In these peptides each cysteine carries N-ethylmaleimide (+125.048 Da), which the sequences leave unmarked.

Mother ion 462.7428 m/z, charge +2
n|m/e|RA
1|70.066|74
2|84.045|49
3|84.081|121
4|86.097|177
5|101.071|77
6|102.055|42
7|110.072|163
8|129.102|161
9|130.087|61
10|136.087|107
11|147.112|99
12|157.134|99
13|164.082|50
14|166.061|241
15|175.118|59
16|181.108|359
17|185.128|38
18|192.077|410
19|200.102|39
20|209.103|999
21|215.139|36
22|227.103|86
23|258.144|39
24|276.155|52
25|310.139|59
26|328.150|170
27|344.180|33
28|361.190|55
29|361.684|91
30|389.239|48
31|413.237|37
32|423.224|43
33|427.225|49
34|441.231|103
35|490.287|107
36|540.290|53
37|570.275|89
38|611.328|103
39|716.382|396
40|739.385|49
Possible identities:
1. AHPETLEK [99%]
Molecular formula: C40H65N11O14
Calculated monoisotopic mass: 923.4712 Da
Bonds covered: 6 of 7
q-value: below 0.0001
Source protein: Myoglobin (Mb, Q9QZ76)
Species: Rattus norvegicus
Measured neutral mass: 923.471 Da
Residues whose order the peaks leave open: P3-E4
Fragment assignments: imm. P (70.066); imm. E-H2O (84.045); imm. K-NH3 (84.081); imm. L/I (86.097); imm. E (102.055); imm. H (110.072); y1-H2O (129.102); y1-NH3 (130.087); y1 (147.112); a2 (181.108); b2 (209.103); int(TL) (215.139); int(PE) (227.103); y2-H2O (258.144); y2 (276.155); int(PET-H2O) (310.139); int(PET) (328.150); int(ETL) (344.180); y3 (389.239); y7(2+) (427.225); int(PETL) (441.231); y4 (490.287); int(PETLE) (570.275); y6 (716.382)

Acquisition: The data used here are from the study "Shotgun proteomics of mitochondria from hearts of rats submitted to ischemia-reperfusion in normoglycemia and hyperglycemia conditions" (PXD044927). Material from Rattus norvegicus was analysed. Experimental condition: material: cardiac mitochondria; treatment: ex vivo ischemia-reperfusion; medium: hyperglycemic Krebs-Henseleit buffer. Enzyme used for proteolysis: trypsin. Instrument for these spectra: Q Exactive HF.